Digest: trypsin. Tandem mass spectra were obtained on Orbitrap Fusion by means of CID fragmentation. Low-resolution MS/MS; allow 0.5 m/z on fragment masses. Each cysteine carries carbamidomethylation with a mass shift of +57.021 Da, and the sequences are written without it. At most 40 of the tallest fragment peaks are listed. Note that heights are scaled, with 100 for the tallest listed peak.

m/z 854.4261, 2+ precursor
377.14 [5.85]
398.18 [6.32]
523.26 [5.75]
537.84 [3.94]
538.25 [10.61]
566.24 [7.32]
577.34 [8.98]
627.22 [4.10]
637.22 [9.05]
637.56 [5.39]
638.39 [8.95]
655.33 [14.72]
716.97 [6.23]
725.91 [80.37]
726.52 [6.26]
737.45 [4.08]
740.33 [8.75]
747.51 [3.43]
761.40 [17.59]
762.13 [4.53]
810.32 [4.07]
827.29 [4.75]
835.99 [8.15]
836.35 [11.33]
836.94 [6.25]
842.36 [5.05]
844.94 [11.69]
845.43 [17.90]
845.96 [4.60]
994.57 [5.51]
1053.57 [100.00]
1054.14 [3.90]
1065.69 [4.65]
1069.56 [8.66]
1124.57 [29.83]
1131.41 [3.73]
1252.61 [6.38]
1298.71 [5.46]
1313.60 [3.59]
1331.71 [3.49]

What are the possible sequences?
VSAPTQAPDTYSITTR
Reliability: 99%

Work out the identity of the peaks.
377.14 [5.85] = y3
398.18 [6.32] = n/a
523.26 [5.75] = n/a
537.84 [3.94] = n/a
538.25 [10.61] = n/a
566.24 [7.32] = b6-H2O
577.34 [8.98] = y5
627.22 [4.10] = n/a
637.22 [9.05] = b7-H2O
637.56 [5.39] = n/a
638.39 [8.95] = n/a
655.33 [14.72] = b7
716.97 [6.23] = n/a
725.91 [80.37] = y13++
726.52 [6.26] = n/a
737.45 [4.08] = n/a
740.33 [8.75] = y6
747.51 [3.43] = n/a
761.40 [17.59] = y14++
762.13 [4.53] = n/a
810.32 [4.07] = n/a
827.29 [4.75] = n/a
835.99 [8.15] = n/a
836.35 [11.33] = n/a
836.94 [6.25] = n/a
842.36 [5.05] = n/a
844.94 [11.69] = n/a
845.43 [17.90] = parent-H2O++
845.96 [4.60] = n/a
994.57 [5.51] = n/a
1053.57 [100.00] = y9
1054.14 [3.90] = n/a
1065.69 [4.65] = n/a
1069.56 [8.66] = n/a
1124.57 [29.83] = y10
1131.41 [3.73] = b11
1252.61 [6.38] = y11
1298.71 [5.46] = n/a
1313.60 [3.59] = b13-H2O
1331.71 [3.49] = b13

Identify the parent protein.
D-xylose 1-dehydrogenase (NADP(+), D-xylono-1,5-lactone-forming) (AB1Y20_015393, A0AB34K0R3), residues 246 to 261.

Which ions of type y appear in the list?
y3, y5, y6, y9, y10, y11, y13 and y14.